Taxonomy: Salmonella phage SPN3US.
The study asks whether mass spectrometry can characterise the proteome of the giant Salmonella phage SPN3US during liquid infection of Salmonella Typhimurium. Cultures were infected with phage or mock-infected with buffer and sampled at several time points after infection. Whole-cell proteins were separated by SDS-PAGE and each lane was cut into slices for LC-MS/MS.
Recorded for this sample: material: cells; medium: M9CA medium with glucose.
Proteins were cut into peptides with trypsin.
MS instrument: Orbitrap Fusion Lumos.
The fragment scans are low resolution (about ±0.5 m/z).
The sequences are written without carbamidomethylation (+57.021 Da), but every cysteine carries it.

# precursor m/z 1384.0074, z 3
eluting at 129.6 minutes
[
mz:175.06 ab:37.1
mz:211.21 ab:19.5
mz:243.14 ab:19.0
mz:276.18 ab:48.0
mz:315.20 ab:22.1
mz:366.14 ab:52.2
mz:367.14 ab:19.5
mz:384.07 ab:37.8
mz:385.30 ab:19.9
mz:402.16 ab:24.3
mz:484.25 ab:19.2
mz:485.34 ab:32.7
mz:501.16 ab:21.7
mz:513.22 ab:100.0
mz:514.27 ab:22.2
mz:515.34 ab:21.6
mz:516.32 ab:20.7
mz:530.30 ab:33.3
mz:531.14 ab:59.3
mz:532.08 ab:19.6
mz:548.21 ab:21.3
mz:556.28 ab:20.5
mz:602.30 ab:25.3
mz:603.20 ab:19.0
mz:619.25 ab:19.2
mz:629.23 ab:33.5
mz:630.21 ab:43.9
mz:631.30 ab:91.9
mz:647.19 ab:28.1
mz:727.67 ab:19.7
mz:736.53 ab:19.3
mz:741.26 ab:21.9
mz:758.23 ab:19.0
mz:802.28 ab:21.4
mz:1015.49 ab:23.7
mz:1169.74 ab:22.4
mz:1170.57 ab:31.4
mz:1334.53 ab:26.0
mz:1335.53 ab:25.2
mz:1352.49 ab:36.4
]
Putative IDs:
1) QGGGTFVQSSLWQSFSDPLVELLSDHPESQFDLLETR [90%]
Modifications: none; Molecular formula: C185H277N47O62; Bond coverage: 9 of 36
Matched peaks:
m/z 631.30: y5
m/z 531.14: b6-NH3
m/z 276.18: y2
m/z 630.21: b7-NH3
m/z 384.07: b5-NH3
m/z 175.06: y1
m/z 629.23: b7-H2O
m/z 530.30: b6-H2O
m/z 647.19: b7
m/z 1334.53: y11
m/z 1335.53: y11 isotope
m/z 1169.74: y20^2
m/z 501.16: y4-NH3
m/z 548.21: b6
m/z 532.08: b6-NH3 isotope
m/z 736.53: y12^2
m/z 619.25: y10^2 or a7
m/z 243.14: b3
m/z 758.23: b8-NH3